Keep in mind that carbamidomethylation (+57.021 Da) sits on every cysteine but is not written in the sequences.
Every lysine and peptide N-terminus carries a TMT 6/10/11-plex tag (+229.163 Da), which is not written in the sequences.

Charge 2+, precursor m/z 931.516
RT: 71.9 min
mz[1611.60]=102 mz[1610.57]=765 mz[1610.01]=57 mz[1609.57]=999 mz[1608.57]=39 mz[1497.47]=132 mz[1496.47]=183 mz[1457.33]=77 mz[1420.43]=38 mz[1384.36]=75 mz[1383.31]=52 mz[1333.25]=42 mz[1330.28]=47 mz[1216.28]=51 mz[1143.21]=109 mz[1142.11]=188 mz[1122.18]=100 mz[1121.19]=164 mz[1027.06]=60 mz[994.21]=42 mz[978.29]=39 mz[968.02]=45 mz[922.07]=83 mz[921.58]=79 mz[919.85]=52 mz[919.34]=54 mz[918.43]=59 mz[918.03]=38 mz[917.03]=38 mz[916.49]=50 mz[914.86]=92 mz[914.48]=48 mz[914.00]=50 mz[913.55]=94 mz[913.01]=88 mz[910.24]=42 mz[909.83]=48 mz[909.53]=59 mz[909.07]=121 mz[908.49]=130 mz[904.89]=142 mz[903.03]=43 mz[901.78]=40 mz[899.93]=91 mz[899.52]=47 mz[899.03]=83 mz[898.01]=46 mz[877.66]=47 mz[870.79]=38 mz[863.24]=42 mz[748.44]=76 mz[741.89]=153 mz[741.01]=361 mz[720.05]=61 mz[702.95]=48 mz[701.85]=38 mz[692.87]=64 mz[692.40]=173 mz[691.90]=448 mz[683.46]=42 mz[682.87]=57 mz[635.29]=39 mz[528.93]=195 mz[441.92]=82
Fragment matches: 720.05 -> y6, 1121.19 -> y10, 1333.25 -> y12 +PD, 1420.43 -> y13 +S, 441.92 -> b2 +LV, 528.93 -> b3 +S, 741.01 -> b5 +PD, 899.03 -> b7 +GT, 1142.11 -> b9 +QD, 1383.31 -> b11 +QL, 1496.47 -> b12 +L, 1609.57 -> b13 +L, 702.95 -> y6-NH3, 922.07 -> precursor-H2O++, 741.89 -> b5 isotope, 1122.18 -> y10 isotope, 1143.21 -> b9 isotope, 1497.47 -> b12 isotope
Peptide call: LVSPDGTQDQLLLPH, 98%
Formula: C80[13C]4H137N20[15N]O26; Intensity explained: 43%; Neutral mass: 1861.017 Da; Peptide ends: one end was not made by the enzyme; Order not fixed by the main ion series: L1-V2, P4-D5, G6-T7, Q8-D9, Q10-L11, P14-H15

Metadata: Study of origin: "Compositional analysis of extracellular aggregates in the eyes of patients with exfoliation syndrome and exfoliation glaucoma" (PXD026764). The sample was prepared from Homo sapiens. The sample: material: lens capsule; fraction: 23% acetonitrile elution step. The peptides result from digestion with trypsin. Spectra from Orbitrap Fusion, fragmentation method CID. MS2 resolution: low (0.5 m/z tolerance).